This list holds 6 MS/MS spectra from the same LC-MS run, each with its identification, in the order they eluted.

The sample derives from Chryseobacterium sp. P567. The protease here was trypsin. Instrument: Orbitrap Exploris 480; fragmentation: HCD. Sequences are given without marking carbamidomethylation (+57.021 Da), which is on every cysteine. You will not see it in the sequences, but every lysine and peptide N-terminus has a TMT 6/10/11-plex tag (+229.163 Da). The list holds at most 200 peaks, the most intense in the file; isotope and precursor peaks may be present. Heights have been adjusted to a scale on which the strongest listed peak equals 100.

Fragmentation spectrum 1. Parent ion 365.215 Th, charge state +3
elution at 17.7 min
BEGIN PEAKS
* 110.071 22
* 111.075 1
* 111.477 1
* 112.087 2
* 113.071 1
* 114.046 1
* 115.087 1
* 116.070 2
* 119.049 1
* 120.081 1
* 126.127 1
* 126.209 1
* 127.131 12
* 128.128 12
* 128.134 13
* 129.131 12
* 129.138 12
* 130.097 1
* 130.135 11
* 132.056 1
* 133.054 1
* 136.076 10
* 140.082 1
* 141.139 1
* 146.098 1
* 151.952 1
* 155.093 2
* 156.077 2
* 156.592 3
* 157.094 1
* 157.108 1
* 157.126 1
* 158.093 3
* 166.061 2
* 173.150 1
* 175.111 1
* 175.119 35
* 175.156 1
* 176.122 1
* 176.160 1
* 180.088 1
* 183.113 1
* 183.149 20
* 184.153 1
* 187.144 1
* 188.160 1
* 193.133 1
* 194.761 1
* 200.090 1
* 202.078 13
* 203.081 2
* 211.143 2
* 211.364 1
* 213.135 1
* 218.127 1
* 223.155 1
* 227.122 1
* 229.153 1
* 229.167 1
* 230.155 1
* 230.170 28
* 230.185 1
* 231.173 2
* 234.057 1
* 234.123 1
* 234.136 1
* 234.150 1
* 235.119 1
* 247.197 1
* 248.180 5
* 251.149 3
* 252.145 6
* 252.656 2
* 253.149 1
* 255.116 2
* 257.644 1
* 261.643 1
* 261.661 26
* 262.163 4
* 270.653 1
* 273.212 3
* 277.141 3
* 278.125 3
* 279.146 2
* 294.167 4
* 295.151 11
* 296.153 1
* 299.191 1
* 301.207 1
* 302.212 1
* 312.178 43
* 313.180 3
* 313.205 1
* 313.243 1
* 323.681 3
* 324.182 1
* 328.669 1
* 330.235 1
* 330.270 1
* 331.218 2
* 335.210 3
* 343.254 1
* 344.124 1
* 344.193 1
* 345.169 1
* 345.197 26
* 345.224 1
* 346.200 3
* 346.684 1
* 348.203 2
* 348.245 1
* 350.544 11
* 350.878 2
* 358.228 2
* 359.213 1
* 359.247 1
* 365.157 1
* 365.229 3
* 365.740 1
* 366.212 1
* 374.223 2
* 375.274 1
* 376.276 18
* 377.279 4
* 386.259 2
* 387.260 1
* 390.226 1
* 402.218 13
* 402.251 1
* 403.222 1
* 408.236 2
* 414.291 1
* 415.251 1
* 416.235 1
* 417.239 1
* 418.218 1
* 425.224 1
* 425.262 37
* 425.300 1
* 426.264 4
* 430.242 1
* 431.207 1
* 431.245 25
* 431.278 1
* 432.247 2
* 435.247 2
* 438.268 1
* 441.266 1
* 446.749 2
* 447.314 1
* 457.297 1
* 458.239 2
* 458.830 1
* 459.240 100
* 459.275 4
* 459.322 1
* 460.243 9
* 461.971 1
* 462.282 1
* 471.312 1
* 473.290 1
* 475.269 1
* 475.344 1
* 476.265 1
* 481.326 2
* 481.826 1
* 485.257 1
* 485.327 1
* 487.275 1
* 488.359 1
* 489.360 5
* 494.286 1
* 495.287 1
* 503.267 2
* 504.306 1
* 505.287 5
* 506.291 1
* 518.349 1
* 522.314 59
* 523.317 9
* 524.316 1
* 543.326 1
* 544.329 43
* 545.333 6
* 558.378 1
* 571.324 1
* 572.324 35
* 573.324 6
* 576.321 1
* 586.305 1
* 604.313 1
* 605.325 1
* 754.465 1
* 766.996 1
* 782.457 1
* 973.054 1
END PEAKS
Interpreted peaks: {"110.071": "Imm-H", "111.075": "Imm-H iso1", "112.087": "Imm-R-17", "126.127": "reporter ion", "127.131": "reporter ion", "128.128": "reporter ion", "128.134": "reporter ion", "129.131": "reporter ion", "129.138": "reporter ion", "130.135": "reporter ion", "156.592": "y2^2", "157.094": "y2^2 iso1", "157.108": "y1-18", "158.093": "y1-17", "175.119": "y1", "176.122": "y1 iso1", "183.149": "int(LP-28)", "184.153": "int(LP-28) iso1", "211.143": "int(LP)", "213.135": "y3^2", "223.155": "int(IH-28)", "230.170": "tag ion", "231.173": "tag ion iso1", "251.149": "int(IH)", "261.661": "y4^2", "262.163": "y4^2 iso1", "294.167": "y2-18", "295.151": "y2-17", "296.153": "y2-17 iso1", "312.178": "y2", "313.180": "y2 iso1", "345.197": "b1", "346.200": "b1 iso1", "348.203": "int(PIH)", "359.213": "prec-18^3", "374.223": "a2", "402.218": "b2", "403.222": "b2 iso1", "408.236": "y3-17", "425.262": "y3", "426.264": "y3 iso1", "431.245": "a3", "432.247": "a3 iso1", "459.240": "b3", "460.243": "b3 iso1", "504.306": "y4-18", "505.287": "y4-17", "506.291": "y4-17 iso1", "522.314": "y4", "523.317": "y4 iso1", "524.316": "y4 iso2", "544.329": "a4", "545.333": "a4 iso1", "572.324": "b4", "573.324": "b4 iso1", "754.465": "a6", "782.457": "b6"}
ID: DGGLPIHR (prob. 0.99)
Molecular formula: C45[13C]4H81N14[15N]O13; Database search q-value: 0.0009; Protein match: ATP synthase subunit beta (atpD, A0A1Z3W0T5); Location: 110-117

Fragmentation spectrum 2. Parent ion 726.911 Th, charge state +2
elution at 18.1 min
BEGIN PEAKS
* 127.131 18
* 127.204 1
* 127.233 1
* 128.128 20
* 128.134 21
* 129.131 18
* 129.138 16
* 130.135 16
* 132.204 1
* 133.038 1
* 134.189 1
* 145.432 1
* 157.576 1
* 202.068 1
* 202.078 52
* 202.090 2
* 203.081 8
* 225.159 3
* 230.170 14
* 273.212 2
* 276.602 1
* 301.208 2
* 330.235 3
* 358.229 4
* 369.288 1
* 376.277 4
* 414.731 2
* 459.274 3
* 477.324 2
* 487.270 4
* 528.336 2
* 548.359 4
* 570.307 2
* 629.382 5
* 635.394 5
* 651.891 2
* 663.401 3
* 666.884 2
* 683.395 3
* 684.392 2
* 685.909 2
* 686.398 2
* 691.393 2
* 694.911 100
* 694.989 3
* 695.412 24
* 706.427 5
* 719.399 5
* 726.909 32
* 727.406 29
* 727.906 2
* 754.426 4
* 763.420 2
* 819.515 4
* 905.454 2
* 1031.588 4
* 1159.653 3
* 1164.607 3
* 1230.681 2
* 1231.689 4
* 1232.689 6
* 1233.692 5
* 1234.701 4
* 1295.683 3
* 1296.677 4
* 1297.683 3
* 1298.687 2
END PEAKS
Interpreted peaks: {"127.131": "reporter ion", "128.128": "reporter ion", "128.134": "reporter ion", "129.131": "reporter ion", "129.138": "reporter ion", "130.135": "reporter ion", "230.170": "tag ion", "330.235": "a1", "358.229": "b1", "376.277": "y1", "459.274": "a2", "477.324": "y2", "487.270": "b2", "548.359": "y3", "570.307": "b3-64", "635.394": "y4", "683.395": "b4-64", "684.392": "b4-64 iso1", "694.911": "prec-64^2", "695.412": "prec-64^2 iso1", "706.427": "y5", "726.909": "prec^2", "727.406": "prec^2 iso1", "727.906": "prec^2 iso2", "754.426": "b5-64", "819.515": "y6", "905.454": "b6", "1031.588": "y8-64"}
ID: QEM[+15.9949]IASATK (prob. 0.90)
Molecular formula: C56[13C]8H111N13[15N]2O20S; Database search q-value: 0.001

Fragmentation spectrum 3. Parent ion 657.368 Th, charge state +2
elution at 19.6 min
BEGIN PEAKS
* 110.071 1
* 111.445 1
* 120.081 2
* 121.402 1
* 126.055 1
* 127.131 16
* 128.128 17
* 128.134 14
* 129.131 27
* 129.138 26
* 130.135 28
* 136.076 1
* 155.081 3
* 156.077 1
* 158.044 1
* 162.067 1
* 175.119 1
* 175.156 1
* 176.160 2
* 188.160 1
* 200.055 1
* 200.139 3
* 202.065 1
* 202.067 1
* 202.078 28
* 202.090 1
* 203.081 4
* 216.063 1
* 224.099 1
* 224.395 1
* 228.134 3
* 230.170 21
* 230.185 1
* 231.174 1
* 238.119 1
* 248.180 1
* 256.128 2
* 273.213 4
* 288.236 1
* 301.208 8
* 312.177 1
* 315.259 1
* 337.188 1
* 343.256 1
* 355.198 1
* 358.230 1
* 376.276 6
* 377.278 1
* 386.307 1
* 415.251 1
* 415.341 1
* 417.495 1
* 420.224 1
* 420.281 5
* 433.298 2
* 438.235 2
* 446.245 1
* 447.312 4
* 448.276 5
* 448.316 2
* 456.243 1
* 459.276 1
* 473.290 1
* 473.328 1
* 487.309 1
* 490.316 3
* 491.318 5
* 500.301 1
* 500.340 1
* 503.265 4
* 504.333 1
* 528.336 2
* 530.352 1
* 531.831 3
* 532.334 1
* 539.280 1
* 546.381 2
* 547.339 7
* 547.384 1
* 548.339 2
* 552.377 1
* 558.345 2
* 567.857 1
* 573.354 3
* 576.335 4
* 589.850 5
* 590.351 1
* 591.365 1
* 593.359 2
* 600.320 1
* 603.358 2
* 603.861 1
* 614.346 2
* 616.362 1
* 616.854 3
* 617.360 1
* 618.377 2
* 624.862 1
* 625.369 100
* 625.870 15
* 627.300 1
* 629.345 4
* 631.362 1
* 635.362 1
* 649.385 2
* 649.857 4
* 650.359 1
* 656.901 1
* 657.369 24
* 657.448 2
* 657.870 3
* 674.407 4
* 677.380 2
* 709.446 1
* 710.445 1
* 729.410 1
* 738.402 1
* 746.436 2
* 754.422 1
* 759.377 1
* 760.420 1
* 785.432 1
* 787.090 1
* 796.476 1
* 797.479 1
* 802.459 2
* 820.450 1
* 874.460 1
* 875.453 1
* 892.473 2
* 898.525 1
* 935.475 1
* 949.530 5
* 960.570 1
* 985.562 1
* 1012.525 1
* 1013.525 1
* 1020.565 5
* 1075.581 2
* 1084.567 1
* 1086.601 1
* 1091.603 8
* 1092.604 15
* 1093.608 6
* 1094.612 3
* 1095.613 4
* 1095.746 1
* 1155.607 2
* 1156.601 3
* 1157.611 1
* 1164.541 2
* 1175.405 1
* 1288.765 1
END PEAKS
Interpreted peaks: {"120.081": "Imm-F", "127.131": "reporter ion", "128.128": "reporter ion", "128.134": "reporter ion", "129.131": "reporter ion", "129.138": "reporter ion", "130.135": "reporter ion", "230.170": "tag ion", "231.174": "tag ion iso1", "273.213": "a1", "301.208": "b1", "376.276": "y1", "377.278": "y1 iso1", "420.281": "a2", "448.276": "b2", "473.290": "y2-17", "490.316": "y2", "573.354": "y3-64", "576.335": "b3", "625.369": "prec-64^2", "625.870": "prec-64^2 iso1", "649.385": "a4", "657.369": "prec^2", "657.870": "prec^2 iso1", "674.407": "y4-64", "677.380": "b4", "738.402": "y4", "760.420": "b5-64", "802.459": "y5-64", "874.460": "b6-64", "949.530": "y6-64"}
ID: AFQTM[+15.9949]NK (prob. 0.90)
Molecular formula: C52[13C]8H98N12[15N]2O16S; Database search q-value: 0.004

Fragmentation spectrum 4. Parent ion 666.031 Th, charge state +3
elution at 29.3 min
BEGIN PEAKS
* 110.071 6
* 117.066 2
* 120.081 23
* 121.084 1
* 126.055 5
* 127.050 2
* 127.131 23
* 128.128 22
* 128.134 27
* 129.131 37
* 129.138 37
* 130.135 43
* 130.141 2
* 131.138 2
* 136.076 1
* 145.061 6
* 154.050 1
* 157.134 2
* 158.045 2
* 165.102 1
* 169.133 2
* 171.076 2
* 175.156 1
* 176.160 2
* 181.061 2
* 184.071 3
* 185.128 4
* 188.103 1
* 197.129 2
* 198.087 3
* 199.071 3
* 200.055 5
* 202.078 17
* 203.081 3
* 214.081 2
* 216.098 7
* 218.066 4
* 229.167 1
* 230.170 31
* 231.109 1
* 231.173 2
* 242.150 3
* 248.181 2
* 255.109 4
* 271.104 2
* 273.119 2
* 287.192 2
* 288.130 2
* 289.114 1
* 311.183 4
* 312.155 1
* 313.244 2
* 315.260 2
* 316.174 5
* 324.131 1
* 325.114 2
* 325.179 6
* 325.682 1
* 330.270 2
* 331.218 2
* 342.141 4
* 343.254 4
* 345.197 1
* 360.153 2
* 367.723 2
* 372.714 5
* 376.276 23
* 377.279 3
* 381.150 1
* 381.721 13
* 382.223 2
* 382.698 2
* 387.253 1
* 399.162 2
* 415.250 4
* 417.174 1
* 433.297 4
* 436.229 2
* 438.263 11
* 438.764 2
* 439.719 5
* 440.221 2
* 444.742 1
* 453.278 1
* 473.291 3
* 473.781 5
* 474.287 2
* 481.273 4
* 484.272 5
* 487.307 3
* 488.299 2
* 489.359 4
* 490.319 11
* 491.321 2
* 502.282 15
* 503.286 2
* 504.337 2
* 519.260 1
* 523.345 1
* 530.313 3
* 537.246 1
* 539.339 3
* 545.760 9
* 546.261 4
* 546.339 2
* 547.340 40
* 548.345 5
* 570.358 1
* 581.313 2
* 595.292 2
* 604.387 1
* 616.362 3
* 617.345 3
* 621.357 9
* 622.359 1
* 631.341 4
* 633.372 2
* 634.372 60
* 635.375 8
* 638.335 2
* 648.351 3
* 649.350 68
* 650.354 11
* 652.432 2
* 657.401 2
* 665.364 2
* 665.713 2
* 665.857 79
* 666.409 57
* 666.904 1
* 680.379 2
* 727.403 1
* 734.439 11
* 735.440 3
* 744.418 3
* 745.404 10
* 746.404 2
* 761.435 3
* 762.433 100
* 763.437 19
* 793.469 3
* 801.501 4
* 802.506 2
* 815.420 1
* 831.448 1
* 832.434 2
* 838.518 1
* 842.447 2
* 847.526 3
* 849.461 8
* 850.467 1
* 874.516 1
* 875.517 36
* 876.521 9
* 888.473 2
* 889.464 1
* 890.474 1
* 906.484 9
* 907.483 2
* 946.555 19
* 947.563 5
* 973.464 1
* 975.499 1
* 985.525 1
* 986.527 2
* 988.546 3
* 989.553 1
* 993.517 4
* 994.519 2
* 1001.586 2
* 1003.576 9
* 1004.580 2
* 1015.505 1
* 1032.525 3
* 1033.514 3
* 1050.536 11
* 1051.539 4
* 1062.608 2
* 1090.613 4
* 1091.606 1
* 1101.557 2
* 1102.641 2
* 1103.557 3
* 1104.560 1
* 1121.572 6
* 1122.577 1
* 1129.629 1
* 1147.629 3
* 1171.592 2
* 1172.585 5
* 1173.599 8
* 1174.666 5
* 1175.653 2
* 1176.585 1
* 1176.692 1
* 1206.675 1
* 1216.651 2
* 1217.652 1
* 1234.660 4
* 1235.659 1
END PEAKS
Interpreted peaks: {"117.066": "int(GS-28)", "120.081": "Imm-F", "121.084": "Imm-F iso1", "127.050": "int(GS-18)", "127.131": "reporter ion", "128.128": "reporter ion", "128.134": "reporter ion", "129.131": "reporter ion", "129.138": "reporter ion", "130.135": "reporter ion", "130.141": "reporter ion", "131.138": "reporter ion", "145.061": "int(GS)", "157.134": "int(LA-28)", "185.128": "int(LA)", "188.103": "int(QS-28)", "198.087": "int(QS-18)", "216.098": "int(QS)", "230.170": "tag ion", "231.173": "tag ion iso1", "242.150": "int(LAG)", "255.109": "int(GSQ-18)", "273.119": "int(GSQ)", "287.192": "b1", "289.114": "int(GSGS)", "360.153": "int(SGSQ)", "372.714": "y5-18^2", "376.276": "y1", "377.279": "y1 iso1", "381.721": "y5^2", "382.223": "y5^2 iso1", "387.253": "a2", "415.250": "b2", "444.742": "y7-18^2", "473.291": "y2-17", "484.272": "b3-18", "490.319": "y2", "491.321": "y2 iso1", "502.282": "b3", "503.286": "b3 iso1", "530.313": "y3-17", "547.340": "y3", "548.345": "y3 iso1", "616.362": "y4-18", "617.345": "y4-17", "621.357": "a4", "622.359": "a4 iso1", "631.341": "b4-18", "634.372": "y4", "635.375": "y4 iso1", "649.350": "b4", "650.354": "b4 iso1", "734.439": "a5", "735.440": "a5 iso1", "744.418": "b5-18", "745.404": "b5-17", "746.404": "b5-17 iso1", "762.433": "b5", "763.437": "b5 iso1", "831.448": "y6-18", "832.434": "y6-17", "847.526": "a6", "849.461": "y6", "850.467": "y6 iso1", "875.517": "b6", "876.521": "b6 iso1", "888.473": "y7-18", "889.464": "y7-17", "890.474": "y7-17 iso1", "906.484": "y7", "907.483": "y7 iso1", "946.555": "b7", "947.563": "b7 iso1", "975.499": "y8-18", "993.517": "y8", "994.519": "y8 iso1", "1003.576": "b8", "1004.580": "b8 iso1", "1032.525": "y9-18", "1033.514": "y9-17", "1050.536": "y9", "1051.539": "y9 iso1", "1062.608": "a9", "1090.613": "b9", "1103.557": "y10-18", "1104.560": "y10-18 iso1", "1121.572": "y10", "1122.577": "y10 iso1", "1129.629": "b10-18", "1147.629": "b10", "1206.675": "a11", "1216.651": "b11-18", "1217.652": "b11-18 iso1", "1234.660": "b11", "1235.659": "b11 iso1"}
ID: GQSFILAGSGSQSGNK (prob. 0.99)
Molecular formula: C80[13C]8H144N22[15N]2O28; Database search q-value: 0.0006; Protein match: Gliding motility-associated C-terminal domain-containing protein (EU348_01685, A0A411DHS2); Location: 194-209

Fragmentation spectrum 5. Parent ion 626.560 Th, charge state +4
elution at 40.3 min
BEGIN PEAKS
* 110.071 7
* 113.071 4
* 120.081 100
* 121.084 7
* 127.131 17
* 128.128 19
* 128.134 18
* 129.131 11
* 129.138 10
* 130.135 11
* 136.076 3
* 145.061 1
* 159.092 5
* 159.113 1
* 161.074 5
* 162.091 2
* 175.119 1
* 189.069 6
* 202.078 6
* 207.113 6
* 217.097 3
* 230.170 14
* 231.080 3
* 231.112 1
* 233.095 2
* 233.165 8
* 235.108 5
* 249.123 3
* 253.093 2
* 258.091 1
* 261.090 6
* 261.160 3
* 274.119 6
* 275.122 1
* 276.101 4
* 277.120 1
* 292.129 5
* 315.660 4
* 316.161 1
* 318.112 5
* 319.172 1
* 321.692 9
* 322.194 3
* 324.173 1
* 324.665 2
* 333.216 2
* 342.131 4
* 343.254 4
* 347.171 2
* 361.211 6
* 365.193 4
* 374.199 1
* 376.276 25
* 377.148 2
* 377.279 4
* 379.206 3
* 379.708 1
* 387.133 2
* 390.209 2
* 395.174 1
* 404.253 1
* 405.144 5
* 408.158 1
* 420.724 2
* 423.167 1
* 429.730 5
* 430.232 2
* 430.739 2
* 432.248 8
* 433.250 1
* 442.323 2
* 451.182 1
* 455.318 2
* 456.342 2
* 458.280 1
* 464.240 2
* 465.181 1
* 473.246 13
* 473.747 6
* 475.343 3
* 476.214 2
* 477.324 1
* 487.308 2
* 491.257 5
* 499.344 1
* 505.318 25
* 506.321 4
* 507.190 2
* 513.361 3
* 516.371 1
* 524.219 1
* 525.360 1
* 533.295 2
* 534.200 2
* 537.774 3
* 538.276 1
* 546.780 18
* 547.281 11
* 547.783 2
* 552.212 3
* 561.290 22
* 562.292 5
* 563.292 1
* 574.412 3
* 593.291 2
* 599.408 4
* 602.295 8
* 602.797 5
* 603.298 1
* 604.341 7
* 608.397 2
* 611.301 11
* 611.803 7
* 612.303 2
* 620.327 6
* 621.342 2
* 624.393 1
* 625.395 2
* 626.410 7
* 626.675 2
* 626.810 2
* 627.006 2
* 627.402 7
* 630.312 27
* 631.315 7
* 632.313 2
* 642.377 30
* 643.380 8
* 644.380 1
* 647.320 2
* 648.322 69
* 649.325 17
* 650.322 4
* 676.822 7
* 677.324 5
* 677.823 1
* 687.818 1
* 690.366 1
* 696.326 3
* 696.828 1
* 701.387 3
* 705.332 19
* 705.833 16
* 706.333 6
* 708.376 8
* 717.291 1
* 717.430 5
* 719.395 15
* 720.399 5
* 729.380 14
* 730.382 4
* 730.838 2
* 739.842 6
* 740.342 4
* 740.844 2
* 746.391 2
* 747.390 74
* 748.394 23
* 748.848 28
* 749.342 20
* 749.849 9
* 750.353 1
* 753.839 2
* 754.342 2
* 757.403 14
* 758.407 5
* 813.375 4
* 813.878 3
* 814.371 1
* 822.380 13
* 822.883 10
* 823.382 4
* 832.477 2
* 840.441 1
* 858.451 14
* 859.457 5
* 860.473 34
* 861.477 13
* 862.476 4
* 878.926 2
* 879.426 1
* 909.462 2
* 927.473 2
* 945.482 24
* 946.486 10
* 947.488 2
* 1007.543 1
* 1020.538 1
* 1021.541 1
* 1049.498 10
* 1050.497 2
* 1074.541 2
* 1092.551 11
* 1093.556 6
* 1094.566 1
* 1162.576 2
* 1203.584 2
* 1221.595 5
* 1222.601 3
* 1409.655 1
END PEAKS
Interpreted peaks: {"110.071": "Imm-H", "120.081": "Imm-F", "121.084": "Imm-F iso1", "127.131": "reporter ion", "128.128": "reporter ion", "128.134": "reporter ion", "129.131": "reporter ion", "129.138": "reporter ion", "130.135": "reporter ion", "145.061": "int(SG)", "161.074": "int(GM-28)", "189.069": "int(GM)", "207.113": "int(FS-28)", "217.097": "int(FS-18)", "230.170": "tag ion", "233.095": "int(ME-28)", "233.165": "int(LF-28)", "235.108": "int(FS)", "249.123": "int(EF-28)", "253.093": "int(DH)", "258.091": "int(SGM-18)", "261.090": "int(ME)", "261.160": "int(LF)", "274.119": "int(FSG-18)", "275.122": "int(FSG-18) iso1", "276.101": "int(SGM)", "277.120": "int(EF)", "292.129": "int(FSG)", "318.112": "int(GME)", "321.692": "y3^2", "322.194": "y3^2 iso1", "333.216": "a1", "361.211": "b1", "376.276": "y1", "377.279": "y1 iso1", "379.206": "y4^2", "379.708": "y4^2 iso1", "404.253": "a2", "405.144": "int(SGME)", "408.158": "int(MEF)", "420.724": "y5-18^2", "423.167": "int(FSGM)", "429.730": "y5^2", "430.232": "y5^2 iso1", "432.248": "b2", "433.250": "b2 iso1", "451.182": "int(FSTD)", "464.240": "y6-18^2", "465.181": "int(GMEF)", "473.246": "y6^2", "473.747": "y6^2 iso1", "487.308": "y2-18", "505.318": "y2", "506.321": "y2 iso1", "533.295": "a3", "537.774": "y7-18^2", "538.276": "y7-18^2 iso1", "546.780": "y7^2", "547.281": "y7^2 iso1", "547.783": "y7^2 iso2", "561.290": "b3", "562.292": "b3 iso1", "563.292": "b3 iso2", "602.295": "y8-18^2", "602.797": "y8-18^2 iso1", "603.298": "y8-18^2 iso2", "611.301": "y8^2", "611.803": "y8^2 iso1", "612.303": "y8^2 iso2", "620.327": "a4", "630.312": "b4-18", "631.315": "b4-18 iso1", "632.313": "b4-18 iso2", "642.377": "y3", "643.380": "y3 iso1", "644.380": "y3 iso2", "648.322": "b4", "649.325": "b4 iso1", "676.822": "y9^2", "677.324": "y9^2 iso1", "677.823": "y9^2 iso2", "696.326": "y10-18^2", "696.828": "y10-18^2 iso1", "705.332": "y10^2", "705.833": "y10^2 iso1", "706.333": "y10^2 iso2", "719.395": "a5", "720.399": "a5 iso1", "729.380": "b5-18", "730.382": "b5-18 iso1", "739.842": "y11-18^2", "740.342": "y11-18^2 iso1", "740.844": "y11-18^2 iso2", "747.390": "b5", "748.394": "b5 iso1", "748.848": "y11^2", "757.403": "y4", "758.407": "y4 iso1", "813.375": "y12-18^2", "813.878": "y12-18^2 iso1", "822.380": "y12^2", "822.883": "y12^2 iso1", "823.382": "y12^2 iso2", "832.477": "a6", "840.441": "y5-18", "858.451": "y5", "859.457": "y5 iso1", "860.473": "b6", "861.477": "b6 iso1", "862.476": "b6 iso2", "878.926": "y13^2", "879.426": "y13^2 iso1", "927.473": "y6-18", "945.482": "y6", "946.486": "y6 iso1", "947.488": "y6 iso2", "1007.543": "b7", "1074.541": "y7-18", "1092.551": "y7", "1093.556": "y7 iso1", "1094.566": "y7 iso2", "1203.584": "y8-18", "1221.595": "y8", "1222.601": "y8 iso1", "1409.655": "y10"}
ID: MAESVLFSGMEFSTDHEK (prob. 0.99)
Molecular formula: C104[13C]8H173N23[15N]2O35S2; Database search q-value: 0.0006; Protein match: Probable malate:quinone oxidoreductase (mqo, A0A411DPT8); Location: 142-159

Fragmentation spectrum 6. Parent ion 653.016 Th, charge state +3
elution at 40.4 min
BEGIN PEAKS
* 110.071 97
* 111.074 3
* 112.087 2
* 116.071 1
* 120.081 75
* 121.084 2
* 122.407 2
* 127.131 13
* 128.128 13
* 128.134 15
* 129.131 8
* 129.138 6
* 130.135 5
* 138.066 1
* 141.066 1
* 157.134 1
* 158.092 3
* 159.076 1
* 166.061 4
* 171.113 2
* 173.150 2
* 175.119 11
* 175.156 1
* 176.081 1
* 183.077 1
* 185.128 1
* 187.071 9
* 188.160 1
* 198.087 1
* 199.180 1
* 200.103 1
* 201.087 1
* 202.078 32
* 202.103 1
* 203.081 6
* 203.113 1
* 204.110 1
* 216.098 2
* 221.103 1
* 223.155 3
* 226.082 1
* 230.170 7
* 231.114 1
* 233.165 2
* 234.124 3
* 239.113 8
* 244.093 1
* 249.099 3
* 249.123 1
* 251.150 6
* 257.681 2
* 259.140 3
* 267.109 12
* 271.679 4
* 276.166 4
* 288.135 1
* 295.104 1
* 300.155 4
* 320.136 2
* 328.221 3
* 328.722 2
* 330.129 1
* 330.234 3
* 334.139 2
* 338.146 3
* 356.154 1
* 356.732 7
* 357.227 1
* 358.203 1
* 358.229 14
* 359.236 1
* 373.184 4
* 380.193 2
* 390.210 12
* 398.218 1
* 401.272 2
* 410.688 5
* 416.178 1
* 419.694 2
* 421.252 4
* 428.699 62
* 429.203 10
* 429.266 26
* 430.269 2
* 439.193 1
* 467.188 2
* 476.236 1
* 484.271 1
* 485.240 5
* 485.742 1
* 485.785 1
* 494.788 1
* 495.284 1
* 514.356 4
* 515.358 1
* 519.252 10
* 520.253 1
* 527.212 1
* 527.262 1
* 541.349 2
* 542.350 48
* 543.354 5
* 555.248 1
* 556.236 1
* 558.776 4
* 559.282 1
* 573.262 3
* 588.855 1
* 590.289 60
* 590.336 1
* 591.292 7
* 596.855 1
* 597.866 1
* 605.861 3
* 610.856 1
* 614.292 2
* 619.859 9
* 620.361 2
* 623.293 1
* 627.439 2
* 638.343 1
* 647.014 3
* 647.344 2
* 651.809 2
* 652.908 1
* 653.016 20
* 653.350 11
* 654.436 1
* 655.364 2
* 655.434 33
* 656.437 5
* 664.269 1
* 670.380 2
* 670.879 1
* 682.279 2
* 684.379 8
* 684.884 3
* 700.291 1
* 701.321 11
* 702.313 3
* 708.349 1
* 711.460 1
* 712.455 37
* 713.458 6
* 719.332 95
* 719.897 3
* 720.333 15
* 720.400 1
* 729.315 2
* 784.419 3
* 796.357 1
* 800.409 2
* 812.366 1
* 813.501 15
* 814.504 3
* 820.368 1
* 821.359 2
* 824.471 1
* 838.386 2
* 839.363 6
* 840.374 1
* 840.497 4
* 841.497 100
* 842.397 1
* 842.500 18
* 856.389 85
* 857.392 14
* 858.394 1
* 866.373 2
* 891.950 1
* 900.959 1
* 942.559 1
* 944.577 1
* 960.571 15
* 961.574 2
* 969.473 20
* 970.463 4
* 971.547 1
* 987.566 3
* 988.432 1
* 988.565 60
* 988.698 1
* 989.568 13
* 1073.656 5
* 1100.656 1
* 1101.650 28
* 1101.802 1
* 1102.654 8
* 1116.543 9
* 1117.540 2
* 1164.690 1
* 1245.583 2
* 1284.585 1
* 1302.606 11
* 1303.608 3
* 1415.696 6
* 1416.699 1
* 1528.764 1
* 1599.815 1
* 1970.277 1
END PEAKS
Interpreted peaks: {"110.071": "Imm-H", "111.074": "Imm-H iso1", "112.087": "Imm-R-17", "120.081": "Imm-F", "121.084": "Imm-F iso1", "127.131": "reporter ion", "128.128": "reporter ion", "128.134": "reporter ion", "129.131": "reporter ion", "129.138": "reporter ion", "130.135": "reporter ion", "157.134": "int(AL-28)", "158.092": "y1-17", "159.076": "int(GE-28)", "171.113": "int(LG)", "175.119": "y1", "183.077": "int(EA-18)", "185.128": "int(AL)", "187.071": "int(GE)", "198.087": "int(NT-18)", "201.087": "int(EA)", "216.098": "int(NT)", "223.155": "int(LH-28)", "226.082": "int(EN-18)", "230.170": "tag ion", "239.113": "int(HE-28)", "244.093": "int(EN)", "249.099": "int(HE-18)", "251.150": "int(LH)", "259.140": "y2-17", "267.109": "int(HE)", "276.166": "y2", "300.155": "int(LGE)", "320.136": "int(HEA-18)", "330.129": "int(EAE)", "330.234": "a1", "334.139": "int(GEF)", "338.146": "int(HEA)", "358.229": "b1", "373.184": "y3-17", "380.193": "int(LHE)", "390.210": "y3", "398.218": "int(FLH)", "401.272": "a2", "416.178": "int(AENT)", "419.694": "y7-18^2", "428.699": "y7^2", "429.203": "y7^2 iso1", "429.266": "b2", "430.269": "b2 iso1", "467.188": "int(HEAE)", "476.236": "y8-18^2", "485.240": "y8^2", "485.742": "y8^2 iso1", "514.356": "a3", "515.358": "a3 iso1", "519.252": "y4", "520.253": "y4 iso1", "527.262": "int(EFLH)", "542.350": "b3", "543.354": "b3 iso1", "558.776": "y9^2", "559.282": "y9^2 iso1", "573.262": "y5-17", "590.289": "y5", "591.292": "y5 iso1", "610.856": "b9-18^2", "614.292": "y10-18^2", "619.859": "b9^2", "620.361": "b9^2 iso1", "623.293": "y10^2", "627.439": "a4", "647.014": "prec-18^3", "647.344": "prec-18^3 iso1", "653.016": "prec^3", "653.350": "prec^3 iso1", "655.434": "b4", "656.437": "b4 iso1", "684.379": "b10^2", "684.884": "b10^2 iso1", "701.321": "y6-18", "708.349": "y12^2", "712.455": "b5", "713.458": "b5 iso1", "719.332": "y6", "719.897": "b11^2", "720.333": "y6 iso1", "720.400": "b11^2 iso1", "784.419": "b12^2", "800.409": "y14^2", "813.501": "a6", "814.504": "a6 iso1", "824.471": "b6-17", "838.386": "y7-18", "839.363": "y7-17", "841.497": "b6", "842.500": "b6 iso1", "856.389": "y7", "857.392": "y7 iso1", "858.394": "y7 iso2", "960.571": "a7", "961.574": "a7 iso1", "969.473": "y8", "971.547": "b7-17", "988.565": "b7", "989.568": "b7 iso1", "1073.656": "a8", "1101.650": "b8", "1102.654": "b8 iso1", "1116.543": "y9", "1117.540": "y9 iso1", "1245.583": "y10", "1284.585": "y11-18", "1302.606": "y11", "1303.608": "y11 iso1", "1415.696": "y12", "1416.699": "y12 iso1", "1528.764": "y13", "1599.815": "y14"}
ID: QALLGEFLHEAENTR (prob. 0.99)
Molecular formula: C83[13C]4H138N23[15N]O27; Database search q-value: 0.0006